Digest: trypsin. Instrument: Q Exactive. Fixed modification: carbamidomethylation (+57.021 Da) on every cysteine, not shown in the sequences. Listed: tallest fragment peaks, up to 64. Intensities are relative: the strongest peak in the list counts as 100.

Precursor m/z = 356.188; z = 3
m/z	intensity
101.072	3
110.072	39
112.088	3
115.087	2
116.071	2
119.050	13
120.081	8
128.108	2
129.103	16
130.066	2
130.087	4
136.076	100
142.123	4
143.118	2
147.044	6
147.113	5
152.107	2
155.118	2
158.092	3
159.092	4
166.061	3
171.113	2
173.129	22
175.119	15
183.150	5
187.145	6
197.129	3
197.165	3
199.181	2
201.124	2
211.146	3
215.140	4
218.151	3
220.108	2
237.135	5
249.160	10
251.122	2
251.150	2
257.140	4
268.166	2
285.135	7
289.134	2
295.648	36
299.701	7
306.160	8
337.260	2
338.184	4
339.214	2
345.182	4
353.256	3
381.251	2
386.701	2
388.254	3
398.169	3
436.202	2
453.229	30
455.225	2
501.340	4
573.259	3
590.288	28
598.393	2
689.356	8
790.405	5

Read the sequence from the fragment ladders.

Neutral precursor mass: 1065.542 Da, from m/z 356.188 at charge 3+.

y ladder (C-terminus first), start = water + proton (19.018):
y1 175.119: +156.101 = R
y2 306.160: +131.041 = M
y3 453.229: +147.069 = F
y4 590.288: +137.059 = H
y5 689.356: +99.068 = V
y6 790.405: +101.049 = T
The last y ion falls 276.14 short of MH+, which corresponds to maybe L/I + Y; order not shown

These steps get as far as (276.14 Da)TVHFMR, leaving the gaps open.

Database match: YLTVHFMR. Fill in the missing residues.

276.14 = YL (calculated 276.147)
Total: 1065.543 Da calculated, 1065.542 Da from the precursor.

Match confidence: very high
Peak assignments: 175.12: y1, 306.16: y2, 453.23: y3, 590.29: y4, 295.65: y4++, 689.36: y5, 345.18: y5++, 790.41: y6, 158.09: y1-NH3, 289.13: y2-NH3, 436.20: y3-NH3, 573.26: y4-NH3, 386.70: y6-H2O++, 249.16: a2, 173.13: int. TV-CO, 187.15: int. LT-CO, 197.13: int. LT-H2O, 201.12: int. TV, 215.14: int. LT, 237.14: int. VH, 257.14: int. HF-CO, 285.14: int. HF, 338.18: int. TVH, 110.07: imm(H), 112.09: imm(R-NH3), 120.08: imm(F), 136.08: imm(Y)